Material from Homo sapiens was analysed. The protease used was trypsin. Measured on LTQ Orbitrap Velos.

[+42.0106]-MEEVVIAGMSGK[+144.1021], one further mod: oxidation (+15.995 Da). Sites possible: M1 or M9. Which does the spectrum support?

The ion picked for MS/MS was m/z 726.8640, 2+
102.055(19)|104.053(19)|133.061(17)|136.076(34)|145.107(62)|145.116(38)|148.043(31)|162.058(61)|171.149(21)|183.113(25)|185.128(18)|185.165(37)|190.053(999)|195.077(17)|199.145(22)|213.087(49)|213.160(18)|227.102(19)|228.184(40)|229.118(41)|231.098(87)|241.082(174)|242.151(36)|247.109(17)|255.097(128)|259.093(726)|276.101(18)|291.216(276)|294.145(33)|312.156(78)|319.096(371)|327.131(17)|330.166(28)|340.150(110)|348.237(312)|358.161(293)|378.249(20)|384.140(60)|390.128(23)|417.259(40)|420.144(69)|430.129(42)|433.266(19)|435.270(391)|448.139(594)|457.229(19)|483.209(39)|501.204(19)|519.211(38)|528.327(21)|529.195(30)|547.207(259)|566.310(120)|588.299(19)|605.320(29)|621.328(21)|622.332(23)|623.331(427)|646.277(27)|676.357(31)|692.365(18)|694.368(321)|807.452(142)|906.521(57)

For b1+ at 190.053, b3+ at 448.139 and y5+ at 623.331, M1 gives a match and placement on M9 gives none. Position of the modification: M1. Written out: [+42.0106]-M[+15.9949]EEVVIAGMSGK[+144.1021].

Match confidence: 99%
Fragment ions:
291.216,y1+
348.237,y2+
435.270,y3+
566.310,y4+
623.331,y5+
694.368,y6+
807.452,y7+
906.521,y8+
190.053,b1+
319.096,b2+
448.139,b3+
547.207,b4+
646.277,b5+
417.259,y3-H2O+
605.320,y5-H2O+
676.357,y6-H2O+
255.097,b2-CH4SO+
384.140,b3-CH4SO+
430.129,b3-H2O+
483.209,b4-CH4SO+
529.195,b4-H2O+
162.058,a1+
420.144,a3+
519.211,a4+
171.149,int(VV-CO)
185.128,int(IA)
185.165,int(VI-CO)
199.145,int(VV)
213.160,int(VI)
229.118,int(EV)
231.098,int(EE-CO)
241.082,int(EE-H2O)
242.151,int(IAG)
259.093,int(EE)
276.101,int(GMS)
340.150,int(EEV-H2O)
358.161,int(EEV)
457.229,int(EEVV)
102.055,imm E
104.053,imm M